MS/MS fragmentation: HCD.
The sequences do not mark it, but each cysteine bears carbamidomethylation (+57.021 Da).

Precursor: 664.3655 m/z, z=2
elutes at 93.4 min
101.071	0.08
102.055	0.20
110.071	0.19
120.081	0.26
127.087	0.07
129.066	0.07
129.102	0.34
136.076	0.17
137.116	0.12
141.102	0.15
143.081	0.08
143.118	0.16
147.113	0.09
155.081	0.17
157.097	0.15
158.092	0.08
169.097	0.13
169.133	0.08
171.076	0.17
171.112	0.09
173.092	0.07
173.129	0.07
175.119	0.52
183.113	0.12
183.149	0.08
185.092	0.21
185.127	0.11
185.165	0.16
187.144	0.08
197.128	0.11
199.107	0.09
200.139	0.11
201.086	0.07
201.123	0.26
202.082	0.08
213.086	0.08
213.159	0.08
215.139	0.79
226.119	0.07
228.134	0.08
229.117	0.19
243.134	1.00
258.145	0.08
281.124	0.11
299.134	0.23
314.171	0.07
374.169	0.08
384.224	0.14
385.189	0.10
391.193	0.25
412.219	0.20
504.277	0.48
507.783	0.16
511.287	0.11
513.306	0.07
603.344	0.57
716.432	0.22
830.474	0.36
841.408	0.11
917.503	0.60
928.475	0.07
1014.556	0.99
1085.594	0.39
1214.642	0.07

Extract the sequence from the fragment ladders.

Precursor neutral mass is 1326.716 Da (m/z 664.3655, charge state 2+).

Beginning at water plus a proton (19.018), read the y ions from the C-terminus:
y1 175.119: +156.101 = R
y3 391.193: +216.074 = possibly D + T, or E + S
y4 504.277: +113.084 = L/I
y5 603.344: +99.067 = V
y6 716.432: +113.088 = L/I
y7 830.474: +114.042 = N
y8 917.503: +87.029 = S
y9 1014.556: +97.053 = P
y10 1085.594: +71.038 = A
y11 1214.642: +129.048 = E
Delta mass, final y ion to intact peptide (MH+): 113.08 = L/I

b ions in order from the N-terminus, measured from a proton (1.007):
b2 243.134: +242.127 = possibly E + L/I, or K + N
b3 314.171: +71.037 = A

Combined: LEAPSNLVL[gap 216.074]R. These steps give only the mass of each gap. Each L may be isoleucine.

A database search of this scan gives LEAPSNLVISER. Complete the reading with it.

SE accounts for the 216.074 gap (calc. 216.075).
The peptide's calculated mass is 1326.714 Da.

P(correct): 0.99
What each peak is: E immonium = 102.055, int. AP-CO = 141.102, int. PS-CO = 157.097, y1-NH3 = 158.092, int. AP = 169.097, int. EA-CO = 173.092, int. IS-CO = 173.129, y1 = 175.119, int. IS-H2O = 183.113, int. PS = 185.092, int. LV-CO = 185.165, int. NL-CO = 200.139, int. EA = 201.086, int. IS = 201.123, int. SN = 202.082, int. LV = 213.159, a2 = 215.139, int. NL = 228.134, b2 = 243.134, int. PSN-H2O = 281.124, int. PSN = 299.134, b3 = 314.171, y3-NH3 = 374.169, y3 = 391.193, int. PSNL = 412.219, y4 = 504.277, y9++ = 507.783, int. PSNLV = 511.287, y5 = 603.344, y6 = 716.432, y7 = 830.474, y8 = 917.503, y9 = 1014.556, y10 = 1085.594, y11 = 1214.642